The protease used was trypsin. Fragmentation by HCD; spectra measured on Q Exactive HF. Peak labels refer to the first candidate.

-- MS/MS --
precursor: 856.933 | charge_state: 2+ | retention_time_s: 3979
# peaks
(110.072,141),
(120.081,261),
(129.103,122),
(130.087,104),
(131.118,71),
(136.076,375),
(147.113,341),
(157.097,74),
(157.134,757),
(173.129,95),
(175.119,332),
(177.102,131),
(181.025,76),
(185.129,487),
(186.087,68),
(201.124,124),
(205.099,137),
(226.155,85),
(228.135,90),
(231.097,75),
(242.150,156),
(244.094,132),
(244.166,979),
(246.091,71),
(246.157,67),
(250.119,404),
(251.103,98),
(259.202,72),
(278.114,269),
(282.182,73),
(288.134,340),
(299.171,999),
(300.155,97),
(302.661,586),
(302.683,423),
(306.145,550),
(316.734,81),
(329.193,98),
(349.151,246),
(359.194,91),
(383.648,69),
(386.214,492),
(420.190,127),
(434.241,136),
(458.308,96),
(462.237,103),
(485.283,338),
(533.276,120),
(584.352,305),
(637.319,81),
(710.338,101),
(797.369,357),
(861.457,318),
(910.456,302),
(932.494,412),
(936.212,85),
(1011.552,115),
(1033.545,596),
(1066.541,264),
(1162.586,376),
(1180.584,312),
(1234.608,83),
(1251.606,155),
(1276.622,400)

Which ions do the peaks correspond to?
147.113: y1+ +K, 244.166: y2+ +P, 359.194: y3+ +D, 710.338: y6+ +YTS, 797.369: y7+ +S, 910.456: y8+ +L, 1066.541: y10+ +GV, 1180.584: y11+ +N, 185.129: b2+ +AI, 299.171: b3+ +N, 462.237: b4+ +Y, 533.276: b5+ +A, 129.103: y1-H2O+, 130.087: y1-NH3+, 226.155: y2-H2O+, 1162.586: y11-H2O+, 1234.608: y12-NH3+, 157.134: a2+, 434.241: a4+, 157.097: GV internal, 173.129: LS-CO internal, 186.087: AN internal, 201.124: LS internal, 228.135: IN internal, 250.119: NY-CO internal, 251.103: SY internal, 278.114: NY internal, 349.151: NYA internal, 136.076: imm(Y)

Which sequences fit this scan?
AINYANGVLSYTSDPK - 99%

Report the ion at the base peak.
The ion b3+ accounts for m/z 299.171: the first 3 residues (AIN), charge 1+.

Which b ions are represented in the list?
b2, b3, b4 and b5.

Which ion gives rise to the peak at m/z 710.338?
The annotation at m/z 710.338 is y6+, which stands for the last 6 residues (YTSDPK), charge 1+.

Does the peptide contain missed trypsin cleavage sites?
None were missed.